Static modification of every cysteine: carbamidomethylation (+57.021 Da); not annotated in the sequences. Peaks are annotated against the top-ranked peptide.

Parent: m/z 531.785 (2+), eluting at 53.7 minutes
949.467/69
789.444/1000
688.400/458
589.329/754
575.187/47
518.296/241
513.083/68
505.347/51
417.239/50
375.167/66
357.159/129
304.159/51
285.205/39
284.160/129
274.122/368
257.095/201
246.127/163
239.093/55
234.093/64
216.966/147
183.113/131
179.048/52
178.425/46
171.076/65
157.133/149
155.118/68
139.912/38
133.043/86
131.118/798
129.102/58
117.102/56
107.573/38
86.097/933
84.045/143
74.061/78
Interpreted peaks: 304.159 [y2 +RE], 417.239 [y3 +L], 518.296 [y4 +T], 589.329 [y5 +A], 688.400 [y6 +V], 789.444 [y7 +T], 949.467 [y8 +C], 274.122 [b2 +LC], 375.167 [b3 +T], 357.159 [b3-18], 246.127 [a2], 74.061 [immonium T], 84.045 [immonium E-18], 86.097 [immonium L/I], 133.043 [immonium C(cam)]
ID: LCTVATLRE
Confidence: 0.99
Other contenders: n/a
Modifications: only the fixed ones
Formula: C44H79N13O15S
Monoisotopic mass: 1061.5539 Da
Intensity explained: 67%
Bonds covered: 7 of 8
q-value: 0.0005
Protein match: Albumin (ALB, P02768)
Protein positions: 98-106
Organism: Homo sapiens
Neutral mass: 1061.555 Da
Residues whose order the peaks leave open: R8-E9

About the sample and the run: organism=Homo sapiens. Sample conditions: material: wound fluid; clinical group: fingertip amputation wound; treatment: silicone finger cap. Peptides were produced with trypsin as the protease. Measured on Q Exactive HF.